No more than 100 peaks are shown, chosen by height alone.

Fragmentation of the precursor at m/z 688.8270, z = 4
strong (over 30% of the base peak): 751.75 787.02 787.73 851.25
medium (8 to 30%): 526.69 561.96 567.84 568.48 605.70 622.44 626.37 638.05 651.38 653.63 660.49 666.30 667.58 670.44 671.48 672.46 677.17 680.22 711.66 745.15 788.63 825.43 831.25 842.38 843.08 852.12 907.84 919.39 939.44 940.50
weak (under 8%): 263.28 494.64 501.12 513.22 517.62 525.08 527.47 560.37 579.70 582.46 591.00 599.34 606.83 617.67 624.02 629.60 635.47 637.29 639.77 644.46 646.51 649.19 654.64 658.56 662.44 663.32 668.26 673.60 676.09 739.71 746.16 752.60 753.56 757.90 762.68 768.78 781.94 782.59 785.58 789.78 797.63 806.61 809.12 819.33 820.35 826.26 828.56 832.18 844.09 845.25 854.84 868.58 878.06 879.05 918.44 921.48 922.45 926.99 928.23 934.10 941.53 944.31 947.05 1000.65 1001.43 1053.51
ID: DFEETMDALQADIDQLEAEKAELK (confidence 99%)
Mods: none
Elemental formula: C117H186N28O46S
Precursor error: -0.3 ppm
Bonds covered: 6 of 23
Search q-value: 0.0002
Source protein: Dynactin subunit 1 (Dctn1, O08788)
Residues whose order the peaks leave open: D1-E3, E4-M6, D7-A8, D12-K24
Fragment assignments: [(567.84, "y15+++"), (605.70, "y16+++"), (667.58, "y18+++"), (751.75, "y13++"), (787.02, "y14++"), (787.73, "y21+++"), (851.25, "y15++"), (907.84, "y16++"), (939.44, "b8"), (940.50, "b8 isotope")]

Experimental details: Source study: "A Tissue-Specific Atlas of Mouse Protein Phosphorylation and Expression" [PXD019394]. In terms of species, the sample is from Mus musculus. Sample details: run type: fraction series; material: brain; extract: whole proteome, in-gel tryptic digest; fraction: 3. Enzymatic digestion was performed using trypsin. Instrument and fragmentation method: LTQ Orbitrap, CID. Fragment masses are of low resolution, good to about 0.5 m/z.